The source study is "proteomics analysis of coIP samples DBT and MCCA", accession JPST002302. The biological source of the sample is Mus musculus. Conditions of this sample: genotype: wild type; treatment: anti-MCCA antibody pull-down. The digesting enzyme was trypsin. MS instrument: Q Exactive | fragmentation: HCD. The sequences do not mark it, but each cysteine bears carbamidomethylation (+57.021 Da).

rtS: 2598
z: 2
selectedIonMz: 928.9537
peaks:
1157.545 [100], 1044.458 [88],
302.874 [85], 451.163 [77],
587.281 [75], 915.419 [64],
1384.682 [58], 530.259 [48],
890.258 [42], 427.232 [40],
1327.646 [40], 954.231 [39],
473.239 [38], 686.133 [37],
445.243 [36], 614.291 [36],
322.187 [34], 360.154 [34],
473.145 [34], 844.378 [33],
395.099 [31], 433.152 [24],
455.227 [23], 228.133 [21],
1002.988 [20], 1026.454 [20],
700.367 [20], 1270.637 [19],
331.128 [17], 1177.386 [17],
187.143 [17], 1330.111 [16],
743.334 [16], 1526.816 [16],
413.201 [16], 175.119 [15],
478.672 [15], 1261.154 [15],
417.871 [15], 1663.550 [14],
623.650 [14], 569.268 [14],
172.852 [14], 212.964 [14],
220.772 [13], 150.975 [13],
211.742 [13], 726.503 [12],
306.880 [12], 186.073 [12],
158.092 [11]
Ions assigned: 175.119 y(1); 322.187 y(2); 614.291 y(4); 743.334 y(5); 844.378 y(6); 915.419 y(7); 1044.458 y(8); 1157.545 y(9); 1270.637 y(10); 1327.646 y(11); 1384.682 y(12); 360.154 b(3); 473.239 b(4); 530.259 b(5); 587.281 b(6); 700.367 b(7); 158.092 y(1)-NH3; 1026.454 y(8)-H2O; 455.227 b(4)-H2O; 569.268 b(6)-H2O; 445.243 a(4); 228.133 internal-IGG
Proposed peptide: [Gln->pyro-Glu]-QFTIGGLLEATEYEFR
Posterior probability: 99%
PTMs: cyclisation to pyroglutamate on the N-terminus; Molecular formula: C86H125N19O27; Calculated mass: 1855.8992 Da; Mass error: -3.4 ppm; Matched intensity: 55%; Bonds covered: 12 of 15; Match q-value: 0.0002; Taxon: Mus musculus; Order not shown by the fragments: Q1-T3, Y13-E14